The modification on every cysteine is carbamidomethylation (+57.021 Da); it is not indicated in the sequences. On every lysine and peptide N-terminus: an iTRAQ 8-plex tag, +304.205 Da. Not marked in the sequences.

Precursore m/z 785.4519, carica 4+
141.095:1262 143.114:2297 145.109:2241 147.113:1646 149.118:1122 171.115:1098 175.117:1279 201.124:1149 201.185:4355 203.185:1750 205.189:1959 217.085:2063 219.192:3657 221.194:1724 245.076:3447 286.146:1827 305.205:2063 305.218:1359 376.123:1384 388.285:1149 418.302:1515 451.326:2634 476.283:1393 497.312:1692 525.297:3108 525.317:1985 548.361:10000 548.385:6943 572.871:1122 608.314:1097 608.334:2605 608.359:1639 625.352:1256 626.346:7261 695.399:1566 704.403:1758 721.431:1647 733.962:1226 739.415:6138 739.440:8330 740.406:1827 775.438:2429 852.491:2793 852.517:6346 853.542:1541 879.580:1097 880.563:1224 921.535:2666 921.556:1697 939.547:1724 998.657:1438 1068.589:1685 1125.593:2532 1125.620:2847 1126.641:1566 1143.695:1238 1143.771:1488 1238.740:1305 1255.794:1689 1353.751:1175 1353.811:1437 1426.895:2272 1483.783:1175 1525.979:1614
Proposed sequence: GYTLLSEGIDEMVGIIYKPK (prob. 99%)
Modifications: only the fixed ones; Molecular formula: C123[13C]21H236N31[15N]3O40S; Calculated mass: 3137.7814 Da; Error: -0.9 ppm; Matched intensity: 36%; Bonds covered: 10 of 19; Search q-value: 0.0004; Source protein: U5 small nuclear ribonucleoprotein 200 kDa helicase (SNRNP200, A0ABI7YFE0); Residues: 86-105; Residues whose order the peaks leave open: G1-Y2, I9-M12, V13-K18
Peaks accounted for:
| m/z | ion |
|---|---|
| 451.326 | y1 |
| 497.312 | a2 |
| 525.297 | b2 |
| 548.361 | y2 |
| 608.334 | b3-H2O |
| 626.346 | b3 |
| 721.431 | b4-H2O |
| 739.440 | b4 |
| 852.517 | b5 |
| 921.535 | b6-H2O |
| 939.547 | b6 |
| 1068.589 | b7 |
| 1125.620 | b8 |
| 1525.979 | y8 |

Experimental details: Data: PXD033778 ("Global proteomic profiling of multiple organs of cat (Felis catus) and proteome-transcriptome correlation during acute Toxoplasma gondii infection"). Biological source: Felis catus. Recorded for this sample: time: 7 days post-infection. The digest was prepared with trypsin. Analysis was carried out on TripleTOF 5600.